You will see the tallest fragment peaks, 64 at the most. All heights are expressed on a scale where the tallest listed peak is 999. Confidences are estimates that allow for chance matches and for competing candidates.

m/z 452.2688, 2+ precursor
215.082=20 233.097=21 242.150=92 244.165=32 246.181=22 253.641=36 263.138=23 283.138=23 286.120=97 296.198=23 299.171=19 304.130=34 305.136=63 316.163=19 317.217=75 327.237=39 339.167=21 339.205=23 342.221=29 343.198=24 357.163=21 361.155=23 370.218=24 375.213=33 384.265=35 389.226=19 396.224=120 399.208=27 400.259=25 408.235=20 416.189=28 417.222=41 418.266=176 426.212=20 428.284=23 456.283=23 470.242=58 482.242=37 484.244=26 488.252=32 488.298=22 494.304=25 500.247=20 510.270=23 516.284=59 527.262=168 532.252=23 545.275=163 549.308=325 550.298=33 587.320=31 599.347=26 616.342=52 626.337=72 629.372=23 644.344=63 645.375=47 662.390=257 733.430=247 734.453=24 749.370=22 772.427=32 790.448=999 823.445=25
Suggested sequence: IGALMTAVK
Assignment confidence: 0.99
Monoisotopic mass: 902.5259 Da
Intensity explained: 55%
Backbone bonds with an ion: 7 of 8
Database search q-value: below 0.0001
Protein: 3-methylmercaptopropionyl-CoA ligase (CCNA_00970, A0A0H3C895)
Taxon: Caulobacter vibrioides
Assignments: int MT = 233.097 | b3 = 242.150 | y2 = 246.181 | int MTA-H2O = 286.120 | int MTA = 304.130 | y3 = 317.217 | y4-H2O = 400.259 | y4 = 418.266 | y5 = 549.308 | b6 = 587.320 | y6 = 662.390 | y7 = 733.430 | y8 = 790.448

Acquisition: The biological source of the sample is Caulobacter vibrioides NA1000. The sample: strain: NA1000; material: whole cells. Protein digestion was performed with trypsin. Spectrometer: timsTOF Pro.